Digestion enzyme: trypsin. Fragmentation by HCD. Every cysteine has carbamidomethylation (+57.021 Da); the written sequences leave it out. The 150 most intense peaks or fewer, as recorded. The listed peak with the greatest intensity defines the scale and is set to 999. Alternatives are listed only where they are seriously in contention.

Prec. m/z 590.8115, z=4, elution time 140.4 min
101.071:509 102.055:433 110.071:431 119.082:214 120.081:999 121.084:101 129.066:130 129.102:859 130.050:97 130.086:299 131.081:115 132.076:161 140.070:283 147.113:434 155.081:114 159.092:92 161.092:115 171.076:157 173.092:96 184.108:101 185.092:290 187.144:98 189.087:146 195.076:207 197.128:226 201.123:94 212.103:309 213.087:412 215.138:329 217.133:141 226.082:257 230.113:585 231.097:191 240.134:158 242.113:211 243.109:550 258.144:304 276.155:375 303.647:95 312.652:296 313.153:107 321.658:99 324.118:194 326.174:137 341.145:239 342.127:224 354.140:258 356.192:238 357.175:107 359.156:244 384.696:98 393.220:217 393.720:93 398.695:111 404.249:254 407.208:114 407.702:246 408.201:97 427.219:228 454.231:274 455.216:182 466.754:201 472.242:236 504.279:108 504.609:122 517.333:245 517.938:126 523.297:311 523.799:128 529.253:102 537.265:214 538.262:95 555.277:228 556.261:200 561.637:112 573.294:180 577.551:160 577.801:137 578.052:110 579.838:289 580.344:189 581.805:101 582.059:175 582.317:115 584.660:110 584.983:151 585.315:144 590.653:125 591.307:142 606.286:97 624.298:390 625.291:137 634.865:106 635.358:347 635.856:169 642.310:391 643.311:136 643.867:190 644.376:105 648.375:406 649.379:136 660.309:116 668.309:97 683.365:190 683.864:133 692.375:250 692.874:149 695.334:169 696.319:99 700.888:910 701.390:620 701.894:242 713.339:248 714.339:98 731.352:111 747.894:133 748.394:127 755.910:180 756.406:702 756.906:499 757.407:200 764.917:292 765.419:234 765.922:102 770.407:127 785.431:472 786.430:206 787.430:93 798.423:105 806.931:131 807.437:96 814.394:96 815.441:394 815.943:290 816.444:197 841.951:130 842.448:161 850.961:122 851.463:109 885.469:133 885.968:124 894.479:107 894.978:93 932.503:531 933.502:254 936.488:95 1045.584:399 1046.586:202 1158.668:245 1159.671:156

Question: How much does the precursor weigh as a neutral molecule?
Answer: Using (m/z − 1.00728) × 4, the mass is 2359.217 Da.

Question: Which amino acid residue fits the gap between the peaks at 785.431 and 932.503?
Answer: The residue mass of phenylalanine (F) is 147.068, which matches the gap of 147.072.

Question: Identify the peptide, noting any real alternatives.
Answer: QTEITSATQNQLLFHMLKEK [high, 99%]

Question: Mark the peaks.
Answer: 101.071 a1, 102.055 imm. E, 110.071 imm. H, 120.081 imm. F, 121.084 imm. F 13C, 129.102 y1-H2O, 130.086 y1-NH3, 147.113 y1, 155.081 internal AT-H2O, 161.092 internal TS-CO, 171.076 internal TS-H2O, 173.092 internal AT, 187.144 internal IT-CO, 189.087 internal TS, 197.128 internal IT-H2O, 212.103 b2-H2O, 213.087 b2-NH3, 215.138 internal IT, 230.113 b2, 231.097 internal TE, 243.109 internal QN, 258.144 y2-H2O, 276.155 y2, 341.145 b3-H2O, 342.127 b3-NH3, 356.192 internal NQL, 359.156 b3, 393.220 y6^2, 393.720 y6^2 13C, 404.249 y3, 454.231 b4-H2O, 455.216 b4-NH3, 466.754 y7^2, 472.242 b4, 517.333 y4, 523.297 y8^2, 523.799 y8^2 13C, 555.277 b5-H2O, 556.261 b5-NH3, 579.838 y9^2, 580.344 y9^2 13C, 634.865 y10-H2O^2, 635.358 y10-NH3^2, 635.856 y10-NH3^2 13C, 642.310 b6-H2O, 643.311 b6-H2O 13C, 643.867 y10^2, 648.375 y5, 649.379 y5 13C, 692.375 y11-NH3^2, 692.874 y11-NH3^2 13C, 700.888 y11^2, 701.390 y11^2 13C, 701.894 y11^2 13C2, 713.339 b7-H2O, 714.339 b7-H2O 13C, 731.352 b7, 755.910 y12-H2O^2, 756.406 y12-NH3^2, 756.906 y12-NH3^2 13C, 757.407 y12-NH3^2 13C2, 764.917 y12^2, 765.419 y12^2 13C, 765.922 y12^2 13C2, 785.431 y6, 786.430 y6 13C, 787.430 y6 13C2, 806.931 y13-NH3^2, 807.437 y13-NH3^2 13C, 814.394 b8-H2O, 815.441 y13^2, 815.943 y13^2 13C, 816.444 y13^2 13C2, 841.951 y14-H2O^2, 842.448 y14-NH3^2, 850.961 y14^2, 851.463 y14^2 13C, 885.469 y15-H2O^2, 885.968 y15-H2O^2 13C, 894.479 y15^2, 894.978 y15^2 13C, 932.503 y7, 933.502 y7 13C, 1045.584 y8, 1046.586 y8 13C, 1158.668 y9, 1159.671 y9 13C

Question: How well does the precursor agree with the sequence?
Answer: The mass error is -1.6 ppm, as the calculated m/z is 590.8124.

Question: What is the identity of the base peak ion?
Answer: The ion imm. F accounts for m/z 120.081: the immonium ion of phenylalanine.

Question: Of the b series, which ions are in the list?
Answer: b2, b3, b4 and b7.

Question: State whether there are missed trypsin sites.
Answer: 1, C-terminal to K18.